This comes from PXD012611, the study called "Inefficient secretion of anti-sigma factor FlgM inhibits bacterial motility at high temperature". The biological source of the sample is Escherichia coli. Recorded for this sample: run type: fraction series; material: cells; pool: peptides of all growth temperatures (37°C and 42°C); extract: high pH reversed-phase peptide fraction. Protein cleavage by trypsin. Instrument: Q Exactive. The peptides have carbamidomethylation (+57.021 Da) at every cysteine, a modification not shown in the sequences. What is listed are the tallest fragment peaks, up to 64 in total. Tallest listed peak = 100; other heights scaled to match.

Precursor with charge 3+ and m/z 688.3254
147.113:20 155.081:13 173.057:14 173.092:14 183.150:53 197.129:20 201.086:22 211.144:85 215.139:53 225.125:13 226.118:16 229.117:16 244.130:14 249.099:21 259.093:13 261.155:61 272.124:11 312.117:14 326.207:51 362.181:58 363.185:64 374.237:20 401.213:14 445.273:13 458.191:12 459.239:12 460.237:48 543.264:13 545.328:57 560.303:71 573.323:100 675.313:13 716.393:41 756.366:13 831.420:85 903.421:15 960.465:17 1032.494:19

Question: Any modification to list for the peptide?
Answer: No, nothing to report.

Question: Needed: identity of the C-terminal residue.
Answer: Lysine, symbol K.

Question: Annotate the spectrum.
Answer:
m/z 147.11: y1
m/z 261.16: y2
m/z 374.24: y3
m/z 445.27: y4
m/z 560.30: y5
m/z 716.39: y7
m/z 831.42: y8
m/z 960.47: y9
m/z 675.31: b6
m/z 903.42: b8
m/z 244.13: y2-NH3
m/z 225.13: b2-H2O
m/z 756.37: b7-H2O
m/z 215.14: a2
m/z 272.12: internal-DGV

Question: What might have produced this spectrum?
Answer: ELGFNNVEEAEDGVDALNK (prob. 0.99)

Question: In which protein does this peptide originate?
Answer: Chemotaxis protein CheY (cheY, P0AE68), residues 27 to 45.

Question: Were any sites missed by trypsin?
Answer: No.